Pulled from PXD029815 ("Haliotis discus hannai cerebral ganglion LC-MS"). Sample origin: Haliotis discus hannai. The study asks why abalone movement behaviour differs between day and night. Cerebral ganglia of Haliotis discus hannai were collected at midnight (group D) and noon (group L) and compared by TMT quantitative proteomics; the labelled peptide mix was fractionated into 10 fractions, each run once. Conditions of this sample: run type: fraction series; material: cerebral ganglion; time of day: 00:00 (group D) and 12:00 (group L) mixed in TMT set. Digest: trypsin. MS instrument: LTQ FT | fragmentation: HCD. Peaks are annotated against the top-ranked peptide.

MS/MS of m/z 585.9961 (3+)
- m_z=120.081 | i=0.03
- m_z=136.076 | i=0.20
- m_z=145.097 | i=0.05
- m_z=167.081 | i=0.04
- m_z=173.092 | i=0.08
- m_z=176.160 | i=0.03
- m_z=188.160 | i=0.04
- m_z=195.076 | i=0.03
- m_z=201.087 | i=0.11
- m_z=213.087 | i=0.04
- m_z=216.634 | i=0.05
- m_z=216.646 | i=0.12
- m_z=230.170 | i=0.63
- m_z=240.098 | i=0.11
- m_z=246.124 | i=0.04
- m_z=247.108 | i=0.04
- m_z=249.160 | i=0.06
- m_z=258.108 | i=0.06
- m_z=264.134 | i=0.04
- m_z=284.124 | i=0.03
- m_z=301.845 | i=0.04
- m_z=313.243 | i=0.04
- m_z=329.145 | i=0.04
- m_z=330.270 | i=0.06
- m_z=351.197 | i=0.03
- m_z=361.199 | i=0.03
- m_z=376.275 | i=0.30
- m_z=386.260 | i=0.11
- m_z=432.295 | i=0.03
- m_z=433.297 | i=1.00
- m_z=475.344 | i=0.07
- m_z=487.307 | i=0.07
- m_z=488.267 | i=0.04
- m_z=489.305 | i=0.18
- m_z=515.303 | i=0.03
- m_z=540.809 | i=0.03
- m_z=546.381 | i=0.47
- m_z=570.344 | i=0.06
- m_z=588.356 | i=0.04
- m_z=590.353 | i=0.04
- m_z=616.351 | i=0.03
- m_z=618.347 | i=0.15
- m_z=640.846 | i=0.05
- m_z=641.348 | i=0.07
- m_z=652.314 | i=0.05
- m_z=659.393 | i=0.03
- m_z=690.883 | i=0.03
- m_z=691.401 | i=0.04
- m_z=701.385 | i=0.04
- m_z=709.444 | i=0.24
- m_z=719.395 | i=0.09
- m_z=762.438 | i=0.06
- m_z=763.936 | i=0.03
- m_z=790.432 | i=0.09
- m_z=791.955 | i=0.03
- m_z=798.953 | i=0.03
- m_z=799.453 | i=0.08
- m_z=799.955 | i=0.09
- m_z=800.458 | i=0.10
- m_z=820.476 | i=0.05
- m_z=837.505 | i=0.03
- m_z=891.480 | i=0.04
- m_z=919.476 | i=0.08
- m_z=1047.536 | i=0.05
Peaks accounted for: 376.275: y1, 433.297: y2, 546.381: y3, 709.444: y4, 837.505: y5, 489.305: b2, 618.347: b3, 719.395: b4, 790.432: b5, 919.476: b6, 1047.536: b7, 820.476: y5-NH3, 701.385: b4-H2O, 351.197: b4-H2O++, 590.353: a3, 691.401: a4, 762.438: a5, 891.480: a6, 145.097: internal-TA-CO, 173.092: internal-TA, 201.087: internal-AE, 240.098: internal-EQ-H2O, 258.108: internal-EQ, 329.145: internal-AEQ, 487.307: internal-K[TMT6plex]E, 570.344: internal-K[TMT6plex]ET-H2O, 588.356: internal-K[TMT6plex]ET, 659.393: internal-K[TMT6plex]ETA, 136.076: imm. Y, 230.170: whole tag
Top hit: MK[TMT6plex]ETAEQYLGK[TMT6plex] (confidence 0.99)
Modified residues: a TMT 6/10/11-plex tag on K2 and a TMT 6/10/11-plex tag on K11
Elemental formula: C72[13C]8H132N16[15N]2O23S
Monoisotopic mass: 1754.9643 Da
Error: +1.3 ppm
Matched intensity: 73%
Cleavages seen: 9 of 10
Protein match: Heat shock protein 70 (Q2MJK5)
Position in protein: 126-136
Precursor neutral mass: 1754.966 Da
Residues the ladder does not order: M1-K2